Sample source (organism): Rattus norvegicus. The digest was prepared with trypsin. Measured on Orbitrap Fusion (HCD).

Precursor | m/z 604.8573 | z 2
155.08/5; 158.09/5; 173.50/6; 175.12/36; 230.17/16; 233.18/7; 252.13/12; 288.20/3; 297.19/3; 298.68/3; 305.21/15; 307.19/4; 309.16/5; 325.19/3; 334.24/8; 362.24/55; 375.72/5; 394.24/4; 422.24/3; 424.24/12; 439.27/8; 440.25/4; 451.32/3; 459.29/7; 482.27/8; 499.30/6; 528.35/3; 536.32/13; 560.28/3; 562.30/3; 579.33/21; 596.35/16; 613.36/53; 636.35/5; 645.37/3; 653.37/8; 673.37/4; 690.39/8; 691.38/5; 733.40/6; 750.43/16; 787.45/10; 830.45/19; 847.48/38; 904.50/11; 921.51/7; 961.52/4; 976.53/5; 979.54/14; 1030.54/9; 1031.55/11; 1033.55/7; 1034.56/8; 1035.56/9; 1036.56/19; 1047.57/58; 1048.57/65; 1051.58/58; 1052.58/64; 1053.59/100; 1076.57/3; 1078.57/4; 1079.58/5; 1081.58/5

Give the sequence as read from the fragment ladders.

The precursor at m/z 604.8573, charge 2+, has a neutral mass of 1207.700 Da.

y ladder, starting at 19.018 for water plus a proton, read from the C-terminus:
y1 175.12: +156.10 = R
y2 288.20: +113.08 = L/I
y? 499.30: +211.10 = a gap (could be N + P, in either order)
y? 596.35: +97.05 = P
y? 653.37: +57.02 = G
y? 750.43: +97.06 = P
y? 847.48: +97.05 = P
Subtract the last y ion from the whole peptide (MH+): 361.23 = G with the terminal +304.21

b series read N-terminus first; origin at a proton (1.007):
b1 362.24: +361.23 = G with the terminal +304.21
b2 459.29: +97.05 = P
b4 613.36: +154.07 = a gap (could be G + P, in either order)
b? 921.51: +308.15 = a gap that this step does not resolve
What remains between the final b ion and the whole peptide (MH+, less water)? 269.19 = a gap (could be L/I + R, in either order)

These singly charged ions give only part of the sequence: [TMTpro]-GPPGP[gap 211.10]LR. Each L may be isoleucine.

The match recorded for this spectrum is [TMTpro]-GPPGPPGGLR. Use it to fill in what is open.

The gap of 211.10 is PGG, calculated 211.096.
The whole peptide comes to 1207.700 Da, against 1207.700 measured.

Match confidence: 99%
Matched peaks: {"b1": 362.24, "b4": 613.36, "y9": 847.48, "y1": 175.12, "y6-NH3": 579.33, "y9-NH3": 830.45, "y6": 596.35, "y8": 750.43, "whole tag": 305.21, "int. PPG": 252.13, "y9^2": 424.24, "a1": 334.24, "y7": 653.37, "y5-NH3": 482.27, "b8": 921.51, "b2": 459.29, "y8-NH3": 733.40, "y5": 499.30, "int. GPPG": 309.16, "y1-NH3": 158.09, "y7-NH3": 636.35, "y8^2": 375.72, "a3": 528.35, "y6^2": 298.68, "y2": 288.20, "int. PGGL": 325.19, "int. PPGGL": 422.24}